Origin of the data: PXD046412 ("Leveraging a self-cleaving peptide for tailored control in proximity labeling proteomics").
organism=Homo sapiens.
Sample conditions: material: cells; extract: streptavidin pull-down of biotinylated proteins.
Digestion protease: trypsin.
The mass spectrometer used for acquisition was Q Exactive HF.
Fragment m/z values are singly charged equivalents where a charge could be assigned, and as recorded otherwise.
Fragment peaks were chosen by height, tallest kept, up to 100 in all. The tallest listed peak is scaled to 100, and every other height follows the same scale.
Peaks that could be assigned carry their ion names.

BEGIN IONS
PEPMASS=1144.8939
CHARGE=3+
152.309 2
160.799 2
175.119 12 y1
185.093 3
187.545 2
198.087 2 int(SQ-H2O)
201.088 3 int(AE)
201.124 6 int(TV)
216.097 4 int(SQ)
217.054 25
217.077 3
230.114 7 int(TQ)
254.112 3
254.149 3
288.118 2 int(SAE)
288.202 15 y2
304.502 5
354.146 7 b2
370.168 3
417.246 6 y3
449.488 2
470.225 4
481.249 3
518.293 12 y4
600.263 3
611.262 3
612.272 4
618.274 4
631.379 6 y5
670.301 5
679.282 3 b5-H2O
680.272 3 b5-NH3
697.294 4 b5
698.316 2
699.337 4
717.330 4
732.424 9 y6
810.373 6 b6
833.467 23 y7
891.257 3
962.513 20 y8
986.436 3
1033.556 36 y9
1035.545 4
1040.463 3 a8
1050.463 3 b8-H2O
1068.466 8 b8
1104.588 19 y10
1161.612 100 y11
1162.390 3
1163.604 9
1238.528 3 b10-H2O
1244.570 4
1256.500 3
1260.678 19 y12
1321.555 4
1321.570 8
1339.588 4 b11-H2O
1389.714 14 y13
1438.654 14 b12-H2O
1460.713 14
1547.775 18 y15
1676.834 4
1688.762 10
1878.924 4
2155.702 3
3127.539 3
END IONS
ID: YW[+3.9949]SQQIEESTTVVTTQSAEVGAAETTLTELR - 90%
Mods: oxidation to kynurenine on W2; Molecular formula: C146H234N38O57; Precursor error: +0.5 ppm; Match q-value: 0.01; From protein: Keratin, type I cytoskeletal 18 (KRT18, P05783); Organism: Homo sapiens; Residues the ladder does not order: Y1-W2, S3-Q5, S9-Q16, S17-A18